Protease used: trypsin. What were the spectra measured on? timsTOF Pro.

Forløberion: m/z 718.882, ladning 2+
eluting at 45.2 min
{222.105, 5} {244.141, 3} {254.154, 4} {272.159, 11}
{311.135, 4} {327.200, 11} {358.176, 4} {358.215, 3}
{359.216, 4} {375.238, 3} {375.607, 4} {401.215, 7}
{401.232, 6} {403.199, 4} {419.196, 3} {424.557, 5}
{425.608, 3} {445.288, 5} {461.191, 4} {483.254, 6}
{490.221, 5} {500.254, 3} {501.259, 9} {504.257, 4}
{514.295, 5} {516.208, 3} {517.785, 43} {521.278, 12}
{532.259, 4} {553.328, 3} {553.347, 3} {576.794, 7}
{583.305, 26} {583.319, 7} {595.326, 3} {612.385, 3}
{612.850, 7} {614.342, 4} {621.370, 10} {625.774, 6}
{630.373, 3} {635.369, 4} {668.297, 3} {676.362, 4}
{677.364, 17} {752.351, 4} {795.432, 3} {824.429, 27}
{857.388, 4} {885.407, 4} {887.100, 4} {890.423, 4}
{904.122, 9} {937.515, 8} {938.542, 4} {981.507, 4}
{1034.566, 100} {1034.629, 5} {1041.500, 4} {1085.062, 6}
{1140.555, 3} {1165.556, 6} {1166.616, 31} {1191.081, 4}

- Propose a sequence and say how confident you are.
  SAIMPIFYIPER
Chance of being right: 99%
Not ruled out: none in contention

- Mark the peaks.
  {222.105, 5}[none] {244.141, 3}[none] {254.154, 4}[b3-H2O] {272.159, 11}[b3]
{311.135, 4}[none] {327.200, 11}[none] {358.176, 4}[none] {358.215, 3}[internal-PIF]
{359.216, 4}[none] {375.238, 3}[none] {375.607, 4}[none] {401.215, 7}[y3]
{401.232, 6}[none] {403.199, 4}[b4] {419.196, 3}[none] {424.557, 5}[none]
{425.608, 3}[none] {445.288, 5}[none] {461.191, 4}[none] {483.254, 6}[none]
{490.221, 5}[none] {500.254, 3}[b5] {501.259, 9}[none] {504.257, 4}[none]
{514.295, 5}[y4] {516.208, 3}[none] {517.785, 43}[y8 2+] {521.278, 12}[internal-PIFY]
{532.259, 4}[none] {553.328, 3}[none] {553.347, 3}[none] {576.794, 7}[none]
{583.305, 26}[y9 2+] {583.319, 7}[none] {595.326, 3}[b6-H2O] {612.385, 3}[none]
{612.850, 7}[none] {614.342, 4}[none] {621.370, 10}[none] {625.774, 6}[none]
{630.373, 3}[none] {635.369, 4}[none] {668.297, 3}[none] {676.362, 4}[none]
{677.364, 17}[y5] {752.351, 4}[none] {795.432, 3}[none] {824.429, 27}[y6]
{857.388, 4}[none] {885.407, 4}[none] {887.100, 4}[none] {890.423, 4}[none]
{904.122, 9}[none] {937.515, 8}[y7] {938.542, 4}[none] {981.507, 4}[none]
{1034.566, 100}[y8] {1034.629, 5}[none] {1041.500, 4}[none] {1085.062, 6}[none]
{1140.555, 3}[none] {1165.556, 6}[none] {1166.616, 31}[none] {1191.081, 4}[none]

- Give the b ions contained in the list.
  b3, b4 and b5.